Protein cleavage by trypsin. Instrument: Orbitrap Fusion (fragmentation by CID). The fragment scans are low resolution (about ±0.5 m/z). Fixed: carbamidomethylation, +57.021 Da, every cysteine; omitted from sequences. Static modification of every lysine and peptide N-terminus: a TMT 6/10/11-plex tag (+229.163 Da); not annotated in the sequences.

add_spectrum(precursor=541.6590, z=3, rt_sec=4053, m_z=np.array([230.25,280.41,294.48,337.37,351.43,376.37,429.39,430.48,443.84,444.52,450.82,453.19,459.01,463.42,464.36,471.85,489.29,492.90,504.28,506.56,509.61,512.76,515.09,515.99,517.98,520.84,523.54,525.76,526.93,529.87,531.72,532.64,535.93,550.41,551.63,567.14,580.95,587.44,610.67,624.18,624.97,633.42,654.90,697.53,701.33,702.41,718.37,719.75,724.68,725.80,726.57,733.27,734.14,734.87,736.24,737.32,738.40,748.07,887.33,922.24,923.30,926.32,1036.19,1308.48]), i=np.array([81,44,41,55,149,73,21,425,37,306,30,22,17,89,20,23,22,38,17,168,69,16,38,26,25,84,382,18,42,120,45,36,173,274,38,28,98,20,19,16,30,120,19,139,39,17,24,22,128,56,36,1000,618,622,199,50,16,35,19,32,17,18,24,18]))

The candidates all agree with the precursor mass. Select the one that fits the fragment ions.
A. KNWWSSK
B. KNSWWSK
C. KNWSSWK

Answer A: KNWWSSK. A count of matched b and y ions gives 14 for A, 10 for B and 12 for C.

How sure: 99%
Peak labels:
b1²⁺ 294.48
b2²⁺ 351.43
y1 376.37
b3²⁺ 444.52
y2 463.42
y2 13C 464.36
precursor-H2O³⁺ 535.93
y3 550.41
b5²⁺ 580.95
y4 736.24
y4 13C 737.32